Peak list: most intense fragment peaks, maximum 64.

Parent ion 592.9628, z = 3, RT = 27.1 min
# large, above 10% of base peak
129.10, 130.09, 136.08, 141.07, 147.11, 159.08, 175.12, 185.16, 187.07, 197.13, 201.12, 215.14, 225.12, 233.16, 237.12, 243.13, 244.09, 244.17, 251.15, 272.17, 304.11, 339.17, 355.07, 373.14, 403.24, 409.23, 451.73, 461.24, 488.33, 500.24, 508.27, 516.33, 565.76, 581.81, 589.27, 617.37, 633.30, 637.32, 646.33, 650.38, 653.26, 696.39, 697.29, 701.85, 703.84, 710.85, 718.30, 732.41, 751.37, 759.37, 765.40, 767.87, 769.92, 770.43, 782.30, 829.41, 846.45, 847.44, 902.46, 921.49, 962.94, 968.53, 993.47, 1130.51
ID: ELNEEFLHDQLHPR
Probability correct: 0.99
Chemical formula: C78H117N23O25; Error: +4.2 ppm; Share of listed intensity explained: 33%; Cleavages seen: 11 of 13; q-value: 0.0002; Neutral mass: 1775.867 Da; Residues the ladder does not order: E1-L2, Q10-L11
Fragment ions:
ion	m/z
y1	175.12
a2	215.14
b2-18	225.12
b2	243.13
y2	272.17
b3-18	339.17
internal NEE	373.14
y3	409.23
y7(2+)	451.73
y8(2+)	508.27
y9(2+)	581.81
y10-18(2+)	637.32
y10(2+)	646.33
y5	650.38
y11-18(2+)	701.85
y11(2+)	710.85
y12-17(2+)	759.37
y6	765.40
y12(2+)	767.87
y7	902.46

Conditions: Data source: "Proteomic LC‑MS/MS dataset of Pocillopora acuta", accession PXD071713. The material is from Pocillopora acuta. Recorded for this sample: material: whole larvae (pool of 10); time: planula larva. The enzyme used for digestion was trypsin. The spectra come from Q Exactive HF, and fragmentation was by HCD.